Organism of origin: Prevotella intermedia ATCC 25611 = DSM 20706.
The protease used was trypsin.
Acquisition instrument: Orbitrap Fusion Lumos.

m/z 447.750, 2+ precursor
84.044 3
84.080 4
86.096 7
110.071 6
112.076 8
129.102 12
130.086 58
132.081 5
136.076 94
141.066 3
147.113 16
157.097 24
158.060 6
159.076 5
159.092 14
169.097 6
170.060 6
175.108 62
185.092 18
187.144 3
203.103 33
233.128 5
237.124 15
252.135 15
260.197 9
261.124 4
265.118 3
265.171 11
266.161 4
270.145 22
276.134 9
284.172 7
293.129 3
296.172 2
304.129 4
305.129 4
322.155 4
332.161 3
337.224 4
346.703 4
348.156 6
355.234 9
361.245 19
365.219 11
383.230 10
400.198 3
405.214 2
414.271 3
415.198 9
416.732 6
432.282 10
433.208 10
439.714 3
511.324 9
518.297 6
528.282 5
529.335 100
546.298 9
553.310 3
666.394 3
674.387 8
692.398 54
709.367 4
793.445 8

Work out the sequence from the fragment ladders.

The precursor's neutral mass is 893.485 Da, given m/z 447.750 and charge 2+.

y ladder (C-terminus first), start = water + proton (19.018):
y1 147.113: +128.095 = K
y2 260.197: +113.084 = L/I
y3 361.245: +101.048 = T
y4 432.282: +71.037 = A
y5 529.335: +97.053 = P
y6 692.398: +163.063 = Y
y7 793.445: +101.047 = T
Last y ion to MH+: 101.05 = T

The assignment is TTYPATIK, and calculation gives its mass as 893.486 Da. Caveat: nothing in these steps tells L from I.

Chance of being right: 0.99
Ions assigned:
84.080  K-NH3 immonium
86.096  L/I immonium
129.102  y1-H2O+
130.086  y1-NH3+
136.076  Y immonium
147.113  y1+
169.097  int PA
175.108  a2+
185.092  b2-H2O+
203.103  b2+
233.128  int YP-CO
237.124  int TY-CO
252.135  int PAT-H2O
260.197  y2+
261.124  int YP
265.118  int TY
265.171  y5++
270.145  int PAT
332.161  int YPA
346.703  y6++
348.156  b3-H2O+
361.245  y3+
383.230  int PATI
414.271  y4-H2O+
432.282  y4+
433.208  int TYPA
511.324  y5-H2O+
529.335  y5+
674.387  y6-H2O+
692.398  y6+
793.445  y7+